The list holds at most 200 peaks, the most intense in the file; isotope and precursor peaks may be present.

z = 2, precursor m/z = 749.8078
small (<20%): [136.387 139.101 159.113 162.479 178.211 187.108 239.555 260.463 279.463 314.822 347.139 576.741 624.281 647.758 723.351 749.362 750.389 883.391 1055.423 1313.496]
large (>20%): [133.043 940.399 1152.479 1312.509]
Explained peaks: y5 at 624.281, y6 at 723.351, y7 at 883.391, y8 at 940.399, y9 at 1055.423, y10 at 1152.479, y10++ at 576.741, y11 at 1312.509, b2 at 187.108, b3 at 347.139, y11-H2O++ at 647.758, a2 at 159.113, imm. C(cam) at 133.043
Candidate: SVC[+57.0215]PDGC[+57.0215]VC[+57.0215]STTR
Reliability: 0.99
Mass error: +0.0 ppm | Matched intensity: 85% | Bonds covered: 7 of 12 | Protein: Protein windpipe (LOC113496895, A0A7E5VUR2) | Position in protein: 23-35 | Cleavage: one end was not made by the enzyme

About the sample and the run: Species in the dataset: Spodoptera frugiperda and Trichoplusia ni. The sample: strain: High Five; material: cells; extract: tryptic peptides, high pH reversed-phase prefractionated; method: MaxQuant Andromeda peak list, HCD FTMS. The protein sample was treated with trypsin for digestion. The software merged each recognised isotope cluster into one peak at charge 1.